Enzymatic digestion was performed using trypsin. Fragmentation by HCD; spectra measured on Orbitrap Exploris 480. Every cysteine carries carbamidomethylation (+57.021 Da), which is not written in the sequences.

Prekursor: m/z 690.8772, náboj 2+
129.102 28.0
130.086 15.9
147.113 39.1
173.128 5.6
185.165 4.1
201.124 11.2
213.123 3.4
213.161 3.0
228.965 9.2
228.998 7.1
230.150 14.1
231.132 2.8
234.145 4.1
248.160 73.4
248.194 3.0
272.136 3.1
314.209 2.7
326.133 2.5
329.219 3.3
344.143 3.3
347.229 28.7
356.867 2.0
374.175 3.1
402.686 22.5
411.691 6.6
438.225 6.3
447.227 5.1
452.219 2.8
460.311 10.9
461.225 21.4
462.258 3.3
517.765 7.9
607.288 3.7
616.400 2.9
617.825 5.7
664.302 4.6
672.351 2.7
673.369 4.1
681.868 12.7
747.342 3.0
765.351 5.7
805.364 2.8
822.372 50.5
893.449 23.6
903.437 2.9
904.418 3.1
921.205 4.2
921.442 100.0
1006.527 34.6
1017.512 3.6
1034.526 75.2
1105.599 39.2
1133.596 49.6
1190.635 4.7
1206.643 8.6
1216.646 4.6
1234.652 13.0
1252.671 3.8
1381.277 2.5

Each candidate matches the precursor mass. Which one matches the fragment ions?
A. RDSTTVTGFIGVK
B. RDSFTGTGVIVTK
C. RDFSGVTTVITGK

Candidate B. Matching the b and y ions to the spectrum gives 4 for A, 18 for B and 4 for C.

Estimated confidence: 0.99
Identified fragments:
ion	m/z
y1 +K	147.113
y2 +T	248.160
y3 +V	347.229
y4 +I	460.311
y6 +GV	616.400
b2 +RD	272.136
b5 +SFT	607.288
b6 +G	664.302
b7 +T	765.351
b8 +G	822.372
b8^2+	411.691
b9 +V	921.442
b9^2+	461.225
b10 +I	1034.526
b10^2+	517.765
b11 +V	1133.596
b12 +T	1234.652
b12^2+	617.825
y1-H2O	129.102
y1-NH3	130.086
y2-H2O	230.150
y2-NH3	231.132
y3-H2O	329.219
y12-H2O	1206.643
b7-H2O	747.342
b7-H2O^2+	374.175
b8-H2O^2+	402.686
b9-H2O	903.437
b9-NH3	904.418
b9-H2O^2+	452.219
a9	893.449
a10	1006.527
a11	1105.599
parent-H2O^2+	681.868
internal-VT-CO	173.128
internal-VI-CO	185.165
internal-VT	201.124
internal-VI	213.161
internal-IVT	314.209